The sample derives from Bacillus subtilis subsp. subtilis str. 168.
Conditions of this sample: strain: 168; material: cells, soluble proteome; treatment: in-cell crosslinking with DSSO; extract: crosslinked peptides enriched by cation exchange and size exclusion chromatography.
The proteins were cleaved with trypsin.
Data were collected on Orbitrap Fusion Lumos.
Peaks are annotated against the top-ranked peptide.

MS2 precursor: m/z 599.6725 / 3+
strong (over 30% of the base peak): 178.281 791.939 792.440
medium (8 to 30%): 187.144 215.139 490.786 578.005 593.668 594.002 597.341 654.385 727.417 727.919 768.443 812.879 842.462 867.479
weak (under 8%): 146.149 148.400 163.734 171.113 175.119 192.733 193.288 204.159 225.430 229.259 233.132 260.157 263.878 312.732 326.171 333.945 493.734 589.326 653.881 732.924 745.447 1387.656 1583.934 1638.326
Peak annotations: 792.440 [y7-18], 791.939 [y14^2+], 842.462 [y15^2+], 867.479 [y8], 727.919 [y13^2+ iso1], 215.139 [b2], 187.144 [a2], 727.417 [y13^2+], 594.002 [precursor-17^3+], 597.341 [y11^2+], 593.668 [precursor-18^3+], 490.786 [y9^2+], 653.881 [y12^2+], 326.171 [b3-18], 589.326 [b11-18^2+], 171.113 [int. IG], 175.119 [y1]
Candidate peptides:
* ITEFLNVIGAHNSLLR: 0.99
Modifications: none; Formula: C81H133N23O23; Calculated monoisotopic mass: 1795.9945 Da; Precursor error: +0.7 ppm; Explained intensity: 53%; Bond coverage: 8 of 15; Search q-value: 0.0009; Observed mass: 1795.996 Da; Stretches of unproven order: N6-V7, G9-L15